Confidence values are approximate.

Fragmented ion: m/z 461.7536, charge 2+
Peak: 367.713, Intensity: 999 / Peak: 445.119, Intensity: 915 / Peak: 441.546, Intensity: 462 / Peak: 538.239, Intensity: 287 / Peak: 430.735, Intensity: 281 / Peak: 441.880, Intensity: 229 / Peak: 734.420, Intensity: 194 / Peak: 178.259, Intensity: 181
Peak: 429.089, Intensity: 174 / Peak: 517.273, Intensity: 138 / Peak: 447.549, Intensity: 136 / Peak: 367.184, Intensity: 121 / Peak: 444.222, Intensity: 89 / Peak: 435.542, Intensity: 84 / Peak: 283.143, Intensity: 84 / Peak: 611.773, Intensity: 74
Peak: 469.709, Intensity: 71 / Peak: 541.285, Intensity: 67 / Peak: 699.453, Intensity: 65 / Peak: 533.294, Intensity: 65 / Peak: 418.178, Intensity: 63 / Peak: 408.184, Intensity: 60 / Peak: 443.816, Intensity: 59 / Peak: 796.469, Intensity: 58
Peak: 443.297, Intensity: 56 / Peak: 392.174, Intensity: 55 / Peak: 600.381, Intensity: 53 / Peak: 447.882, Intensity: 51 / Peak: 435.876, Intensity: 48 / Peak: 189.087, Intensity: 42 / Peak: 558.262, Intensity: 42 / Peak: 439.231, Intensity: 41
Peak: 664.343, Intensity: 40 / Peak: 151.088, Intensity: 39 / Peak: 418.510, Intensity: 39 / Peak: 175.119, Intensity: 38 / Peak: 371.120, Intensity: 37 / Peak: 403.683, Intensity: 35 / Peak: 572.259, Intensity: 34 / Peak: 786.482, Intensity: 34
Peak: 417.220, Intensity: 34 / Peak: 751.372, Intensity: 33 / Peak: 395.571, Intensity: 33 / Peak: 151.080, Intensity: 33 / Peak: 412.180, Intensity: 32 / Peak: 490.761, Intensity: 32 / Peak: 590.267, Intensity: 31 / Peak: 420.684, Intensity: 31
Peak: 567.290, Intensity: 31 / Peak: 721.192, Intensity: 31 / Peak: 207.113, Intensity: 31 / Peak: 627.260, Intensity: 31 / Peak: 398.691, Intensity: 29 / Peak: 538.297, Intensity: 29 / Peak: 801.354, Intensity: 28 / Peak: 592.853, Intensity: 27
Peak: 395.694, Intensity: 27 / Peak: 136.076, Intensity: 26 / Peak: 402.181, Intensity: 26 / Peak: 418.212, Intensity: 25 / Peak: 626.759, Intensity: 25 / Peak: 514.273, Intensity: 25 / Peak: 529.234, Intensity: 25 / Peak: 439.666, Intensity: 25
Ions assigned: 175.12 is y1 | 439.23 is y3 | 538.30 is y4 | 734.42 is y6 | 367.71 is y6(2+) | 189.09 is b2 | 136.08 is imm(Y)
Best hit: TSPVVYTR
How sure: 85%
Also possible: anything else - 15%
Calculated monoisotopic mass: 921.4920 Da
Error: +0.7 ppm
Bond coverage: 4 of 7
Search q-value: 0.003
Source protein: Nuclear pore complex protein Nup153 (NUP153, P49790)
Protein's organism: Homo sapiens
Residues whose order the peaks leave open: T1-S2, P3-V4, Y6-T7

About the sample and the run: This one is from Homo sapiens. Protease treatment was omitted before the peptides were measured. Instrument: Orbitrap Fusion Lumos; fragmentation: CID.